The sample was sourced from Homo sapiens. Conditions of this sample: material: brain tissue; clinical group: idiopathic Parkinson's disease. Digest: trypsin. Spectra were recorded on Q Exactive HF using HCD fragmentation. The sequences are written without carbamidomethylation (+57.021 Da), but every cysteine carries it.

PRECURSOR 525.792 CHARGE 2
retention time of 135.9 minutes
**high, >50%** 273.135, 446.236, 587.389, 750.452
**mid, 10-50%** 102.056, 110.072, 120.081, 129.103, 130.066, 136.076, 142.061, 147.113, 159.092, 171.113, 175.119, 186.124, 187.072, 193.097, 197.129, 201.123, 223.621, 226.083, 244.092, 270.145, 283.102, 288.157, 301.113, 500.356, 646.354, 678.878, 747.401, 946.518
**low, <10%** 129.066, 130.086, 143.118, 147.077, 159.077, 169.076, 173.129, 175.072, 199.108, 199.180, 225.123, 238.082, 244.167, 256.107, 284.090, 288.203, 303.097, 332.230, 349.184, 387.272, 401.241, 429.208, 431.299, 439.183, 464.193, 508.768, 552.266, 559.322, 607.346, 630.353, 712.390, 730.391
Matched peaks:
175.119  y1
288.203  y2
387.272  y3
500.356  y4
587.389  y5
750.452  y6
464.193  b3
273.135  a2
136.076  imm(Y)
159.092  imm(W)
Candidates:
1) NWYSLVIR [99%]
Mods: none; Molecular formula: C50H75N13O12; Theoretical neutral mass: 1049.5658 Da; Backbone bonds with an ion: 6 of 7; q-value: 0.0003; Species: Homo sapiens; Stretches of unproven order: N1-W2